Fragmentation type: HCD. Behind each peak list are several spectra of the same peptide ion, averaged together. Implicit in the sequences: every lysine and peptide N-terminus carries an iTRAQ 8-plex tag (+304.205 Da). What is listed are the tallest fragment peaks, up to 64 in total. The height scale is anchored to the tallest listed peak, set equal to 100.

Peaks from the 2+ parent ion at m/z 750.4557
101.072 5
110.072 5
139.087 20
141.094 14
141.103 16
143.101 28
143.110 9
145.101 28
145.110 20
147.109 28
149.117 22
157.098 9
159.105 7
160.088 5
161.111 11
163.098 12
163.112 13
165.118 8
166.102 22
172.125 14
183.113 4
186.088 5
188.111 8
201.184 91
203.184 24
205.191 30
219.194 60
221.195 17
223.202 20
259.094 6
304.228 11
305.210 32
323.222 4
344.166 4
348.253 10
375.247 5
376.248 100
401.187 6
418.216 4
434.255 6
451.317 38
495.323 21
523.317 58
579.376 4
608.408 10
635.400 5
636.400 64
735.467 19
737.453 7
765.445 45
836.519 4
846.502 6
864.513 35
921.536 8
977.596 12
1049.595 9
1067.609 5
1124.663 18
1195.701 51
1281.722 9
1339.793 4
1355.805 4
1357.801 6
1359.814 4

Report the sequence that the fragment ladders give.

Precursor (2+) at m/z 750.4557: neutral mass 1498.897 Da.

y ions, from the C-terminus, starting at water plus a proton (19.018):
y1 451.317: +432.299 = K(+304.21)
y2 579.376: +128.059 = Q
y ion 735.467: +156.091 = a gap (could be R, or G + V, in either order)
y ion 977.596: +242.129 = a gap (could be E + L/I, in either order)
y ion 1124.663: +147.067 = F
Spacing between the final y ion and MH+: 375.24 = A with the terminal +304.21

b ions, from the N-terminus, starting at a proton (1.007):
b1 376.248: +375.241 = A with the terminal +304.21
b2 523.317: +147.069 = F
b3 636.400: +113.083 = L/I
b4 765.445: +129.045 = E
b5 864.513: +99.068 = V
b6 921.536: +57.023 = G
b7 1049.595: +128.059 = Q
Spacing between the final b ion and MH+ minus water: 432.30 = K(+304.21)

The peptide that matches is AFIEVGQK, with a calculated mass of 1498.897 Da. The ladders do not distinguish L from I.

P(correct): 99%
Fragment ions: Imm-Q 101.072 | intact tag 305.210 | a1 348.253 | b1 376.248 | y1 451.317 | a2 495.323 | b2 523.317 | y2 579.376 | a3 608.408 | b3 636.400 | y4 735.467 | a4 737.453 | b4 765.445 | a5 836.519 | b5-H2O 846.502 | b5 864.513 | b6 921.536 | y6 977.596 | b7 1049.595 | y7 1124.663